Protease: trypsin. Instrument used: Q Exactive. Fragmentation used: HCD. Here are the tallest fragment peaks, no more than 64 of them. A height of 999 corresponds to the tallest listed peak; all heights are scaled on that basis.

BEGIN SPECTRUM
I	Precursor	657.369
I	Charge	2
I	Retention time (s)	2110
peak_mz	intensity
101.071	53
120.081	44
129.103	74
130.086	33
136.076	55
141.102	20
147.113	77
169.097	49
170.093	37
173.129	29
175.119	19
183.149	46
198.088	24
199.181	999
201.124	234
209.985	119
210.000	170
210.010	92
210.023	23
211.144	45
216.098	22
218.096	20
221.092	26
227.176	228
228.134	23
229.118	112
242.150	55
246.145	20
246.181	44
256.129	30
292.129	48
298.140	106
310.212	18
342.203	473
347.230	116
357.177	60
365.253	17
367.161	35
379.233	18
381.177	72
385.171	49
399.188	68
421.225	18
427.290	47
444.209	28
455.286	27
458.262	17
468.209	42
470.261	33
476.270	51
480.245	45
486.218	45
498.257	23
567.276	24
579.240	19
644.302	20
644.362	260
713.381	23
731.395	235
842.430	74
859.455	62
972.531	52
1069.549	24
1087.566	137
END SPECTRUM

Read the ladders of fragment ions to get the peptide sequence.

Given a precursor m/z of 657.369 and a charge of 2+, the neutral mass equals 1312.723 Da.

The y series is read from the C-terminus and starts from water plus a proton (19.018):
y1 147.113: +128.095 = K
y2 246.181: +99.068 = V
y3 347.230: +101.049 = T
y4 476.270: +129.040 = E
y6 644.362: +168.092 = tentatively A + P, order unknown
y7 731.395: +87.033 = S
y8 859.455: +128.060 = Q
y9 972.531: +113.076 = L/I
y10 1087.566: +115.035 = D
Going from the last y ion to the whole peptide (MH+): 226.16 = a mass that would fit L/I + L/I

b series (read from the N-terminus; start 1.007, a proton):
b2 227.176: +226.169 = a mass that would fit L/I + L/I
b3 342.203: +115.027 = D
b4 455.286: +113.083 = L/I

So far the sequence reads <226.169>DLQS<168.092>ETVK, with masses in place of the unread parts. L is written for L/I.

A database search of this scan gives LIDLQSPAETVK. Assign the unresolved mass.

Gap 226.169 -> LI (226.168)
Gap 168.092 -> PA (168.090)
Whole peptide: calculated 1312.724 Da, measured 1312.723.

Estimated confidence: near certain
Ion assignments: Q immonium (101.071), y1-H2O (129.103), y1-NH3 (130.086), internal-PA-CO (141.102), y1 (147.113), internal-PA (169.097), internal-TV-CO (173.129), internal-QS-H2O (198.088), a2 (199.181), internal-TV (201.124), internal-QS (216.098), b2 (227.176), internal-ID (229.118), internal-LQ (242.150), y2 (246.181), internal-SPA (256.129), internal-PAE (298.140), b3 (342.203), y3 (347.230), internal-DLQ (357.177), internal-SPAE (385.171), internal-PAET (399.188), y8-H2O++ (421.225), a4 (427.290), internal-DLQS (444.209), b4 (455.286), y4-H2O (458.262), internal-IDLQ (470.261), y4 (476.270), internal-PAETV (498.257), y6 (644.362), y7-H2O (713.381), y7 (731.395), y8-NH3 (842.430), y8 (859.455), y9 (972.531), y10-H2O (1069.549), y10 (1087.566)